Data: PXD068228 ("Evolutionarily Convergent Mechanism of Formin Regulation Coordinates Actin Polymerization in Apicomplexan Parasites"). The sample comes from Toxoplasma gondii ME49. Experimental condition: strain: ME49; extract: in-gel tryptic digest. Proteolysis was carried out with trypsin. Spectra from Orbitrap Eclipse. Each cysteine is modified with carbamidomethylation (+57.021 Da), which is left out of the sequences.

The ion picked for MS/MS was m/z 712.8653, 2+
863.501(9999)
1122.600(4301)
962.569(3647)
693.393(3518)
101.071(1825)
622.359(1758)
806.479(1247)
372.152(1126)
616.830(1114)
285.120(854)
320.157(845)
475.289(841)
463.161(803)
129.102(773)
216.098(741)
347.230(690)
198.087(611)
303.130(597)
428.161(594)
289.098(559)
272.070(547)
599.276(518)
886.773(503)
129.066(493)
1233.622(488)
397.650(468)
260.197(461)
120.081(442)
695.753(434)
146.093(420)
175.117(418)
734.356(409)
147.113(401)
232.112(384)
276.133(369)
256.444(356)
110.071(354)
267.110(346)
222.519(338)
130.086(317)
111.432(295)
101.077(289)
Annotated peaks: 147.113: y1+ +K | 260.197: y2+ +L | 347.230: y3+ +S | 475.289: y4+ +Q | 622.359: y5+ +F | 693.393: y6+ +A | 806.479: y7+ +I | 863.501: y8+ +G | 962.569: y9+ +V | 1122.600: y10+ +C | 303.130: b3+ +SSQ | 463.161: b4+ +C | 129.102: y1-H2O+ | 130.086: y1-NH3+ | 1233.622: y11-NH3+ | 616.830: y11-H2O++ | 285.120: b3-H2O+ | 198.087: int. SQ-H2O | 216.098: int. SQ | 276.133: int. FQ | 289.098: int. QC | 101.071: imm Q | 120.081: imm F
Hits:
1) SSQCVGIAFQSLK (very high, 99%)
Mods: only the fixed ones
Calculated mass: 1423.7129 Da
Error: +2.2 ppm
Bond coverage: 10 of 12
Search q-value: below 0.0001
Organism: Toxoplasma gondii
Observed mass: 1423.716 Da